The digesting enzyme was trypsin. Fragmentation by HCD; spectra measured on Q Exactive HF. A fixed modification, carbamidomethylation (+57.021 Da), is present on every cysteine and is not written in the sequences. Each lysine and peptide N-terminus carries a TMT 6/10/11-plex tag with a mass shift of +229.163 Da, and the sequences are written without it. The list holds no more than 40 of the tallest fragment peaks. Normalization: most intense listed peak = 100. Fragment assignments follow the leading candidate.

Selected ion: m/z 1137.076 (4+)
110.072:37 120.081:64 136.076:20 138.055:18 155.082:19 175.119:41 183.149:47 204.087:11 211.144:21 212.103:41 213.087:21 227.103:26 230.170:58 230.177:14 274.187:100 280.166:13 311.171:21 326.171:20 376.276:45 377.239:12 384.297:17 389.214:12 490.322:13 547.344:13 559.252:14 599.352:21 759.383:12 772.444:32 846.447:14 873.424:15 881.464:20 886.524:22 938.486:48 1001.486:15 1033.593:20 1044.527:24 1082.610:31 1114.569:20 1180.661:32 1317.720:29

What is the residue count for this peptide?
Number of residues: 37.

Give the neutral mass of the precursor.
M = (m/z − 1.00728) × 4 = 4544.275 Da.

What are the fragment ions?
175.119 y1 +R; 274.187 y2 +V; 389.214 y3 +D; 599.352 y5 +PI; 759.383 y6 +C; 873.424 y7 +N; 1001.486 y8 +Q; 1114.569 y9 +I; 377.239 b1 +F; 490.322 b2 +L; 547.344 b3 +G; 886.524 b6 +PEI; 1033.593 b7 +F; 1180.661 b8 +F; 1317.720 b9 +H; 881.464 b13++; 938.486 b14++ +N; 1044.527 b16++ +PD; 155.082 internal GP; 183.149 internal PI-CO; 211.144 internal PI; 212.103 internal NP; 213.087 internal PD; 227.103 internal PE; 326.171 internal PID; 559.252 internal PEFAN; 110.072 imm. H; 120.081 imm. F; 230.170 whole tag

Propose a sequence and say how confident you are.
FLGPEIFFHPEFANPDFTQPISEVVDEVIQNCPIDVR
Conf.: high

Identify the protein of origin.
Actin-related protein 3 (ACTR3, P61158), residues 276 to 312.

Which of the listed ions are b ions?
b1, b2, b3, b6, b7, b8, b9, b13, b14 and b16.